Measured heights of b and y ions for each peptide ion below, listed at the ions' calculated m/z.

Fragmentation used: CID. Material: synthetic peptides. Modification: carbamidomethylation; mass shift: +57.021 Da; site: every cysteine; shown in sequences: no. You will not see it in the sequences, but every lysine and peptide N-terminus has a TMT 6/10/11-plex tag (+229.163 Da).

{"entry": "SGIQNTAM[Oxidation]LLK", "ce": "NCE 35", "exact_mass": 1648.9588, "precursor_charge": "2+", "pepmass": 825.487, "mz": [317.202, 374.224, 376.276, 410.762, 487.308, 489.360, 602.444, 615.366, 667.389, 729.409, 749.479, 830.457, 901.494, 921.564, 1035.607, 1048.529, 1161.614, 1163.666, 1274.698, 1276.750, 1333.771], "intensity": [19, 21, 100, 2, 58, 56, 42, 58, 2, 56, 37, 19, 60, 21, 30, 23, 28, 33, 51, 5, 19], "assignment": ["b1", "b2", "y1", "y5++", "b3", "y2", "y3", "b4", "y10++", "b5", "y4", "b6", "b7", "y6", "y7", "b8", "b9", "y8", "b10", "y9", "y10"]}

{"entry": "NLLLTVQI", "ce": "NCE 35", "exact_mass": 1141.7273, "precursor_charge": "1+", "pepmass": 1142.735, "mz": [344.213, 457.297, 570.381, 683.465, 784.513, 883.581, 1011.640], "intensity": [5, 19, 43, 61, 61, 65, 100], "assignment": ["b1", "b2", "b3", "b4", "b5", "b6", "b7"]}

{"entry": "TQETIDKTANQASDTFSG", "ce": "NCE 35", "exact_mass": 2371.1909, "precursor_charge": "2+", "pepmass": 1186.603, "mz": [459.276, 588.319, 689.367, 723.914, 780.935, 802.451, 844.965, 880.483, 917.478, 923.999, 926.385, 957.468, 981.513, 997.422, 1032.036, 1098.470, 1105.571, 1149.087, 1274.736, 1375.783, 1446.820, 1455.728, 1560.863, 1570.755, 1683.839, 1688.922, 1759.959, 1784.886], "intensity": [2, 7, 7, 2, 7, 5, 16, 23, 54, 7, 1, 1, 100, 2, 17, 2, 30, 22, 8, 7, 7, 29, 5, 5, 1, 2, 1, 3], "assignment": ["b2", "b3", "b4", "b9++", "b10++", "b5", "b11++", "b12++", "b6", "b13++", "y9", "y16++", "b14++", "y10", "b15++", "y11", "b16++", "b17++", "b7", "b8", "b9", "y12", "b10", "y13", "y14", "b11", "b12", "y15"]}

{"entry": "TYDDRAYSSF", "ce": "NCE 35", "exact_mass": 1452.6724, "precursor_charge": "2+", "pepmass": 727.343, "mz": [253.118, 331.218, 440.722, 476.240, 494.281, 557.772, 562.238, 601.288, 609.308, 644.804, 730.352, 845.379, 880.436, 960.406, 1114.537, 1123.469], "intensity": [2, 5, 8, 4, 5, 6, 1, 9, 100, 21, 8, 87, 1, 3, 2, 7], "assignment": ["y2", "b1", "b5++", "b6++", "b2", "b7++", "y9++", "b8++", "b3", "b9++", "y6", "y7", "b5", "y8", "b7", "y9"]}

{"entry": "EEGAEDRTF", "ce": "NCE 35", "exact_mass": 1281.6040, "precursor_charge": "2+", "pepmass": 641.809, "mz": [267.134, 359.213, 398.185, 423.235, 462.707, 488.255, 508.746, 538.262, 545.277, 559.270, 616.314, 667.305, 738.342, 745.357, 795.363, 860.383, 924.406], "intensity": [6, 18, 1, 72, 2, 38, 49, 75, 27, 40, 35, 3, 3, 84, 32, 100, 16], "assignment": ["y2", "b1", "y7++", "y3", "y8++", "b2", "b7++", "y4", "b3", "b8++", "b4", "y5", "y6", "b5", "y7", "b6", "y8"]}

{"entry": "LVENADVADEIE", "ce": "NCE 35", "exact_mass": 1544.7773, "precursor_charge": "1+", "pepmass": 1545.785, "mz": [442.323, 571.365, 685.408, 756.445, 871.472, 970.541, 1041.578, 1156.605, 1285.647, 1398.731], "intensity": [3, 13, 17, 15, 100, 45, 30, 94, 78, 56], "assignment": ["b2", "b3", "b4", "b5", "b6", "b7", "b8", "b9", "b10", "b11"]}

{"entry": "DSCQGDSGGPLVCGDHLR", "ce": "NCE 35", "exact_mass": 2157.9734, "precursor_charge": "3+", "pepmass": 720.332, "mz": [288.203, 299.159, 345.197, 379.174, 425.262, 428.708, 432.229, 485.250, 533.777, 540.289, 562.287, 590.798, 592.260, 597.310, 634.314, 757.341, 777.340, 856.409, 892.367, 907.899, 936.396, 969.493, 979.399, 992.938, 1036.420, 1066.546, 1093.442, 1123.568, 1180.589, 1267.621, 1303.579, 1402.647], "intensity": [4, 2, 4, 9, 16, 8, 5, 2, 34, 5, 23, 15, 14, 30, 46, 100, 9, 40, 42, 3, 8, 8, 12, 15, 15, 21, 48, 6, 6, 3, 8, 5], "assignment": ["y2", "y5++", "b1", "y6++", "y3", "y7++", "b2", "y8++", "y9++", "y4", "y10++", "y11++", "b3", "y5", "y12++", "y6", "b5", "y7", "b6", "y17++", "b16++", "y8", "b7", "b17++", "b8", "y9", "b9", "y10", "y11", "y12", "b11", "b12"]}

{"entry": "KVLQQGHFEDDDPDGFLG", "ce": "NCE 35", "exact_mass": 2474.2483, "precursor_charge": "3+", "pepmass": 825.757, "mz": [508.240, 528.352, 587.428, 605.293, 625.393, 686.497, 698.927, 720.320, 763.448, 799.581, 878.475, 927.639, 935.989, 984.515, 1042.028, 1070.539, 1144.073], "intensity": [1, 1, 2, 7, 6, 1, 5, 2, 100, 3, 13, 7, 60, 1, 9, 18, 19], "assignment": ["y5", "b5++", "b1", "y6", "b7++", "b2", "b8++", "y7", "b9++", "b3", "b11++", "b4", "b12++", "b13++", "b14++", "b15++", "b16++"]}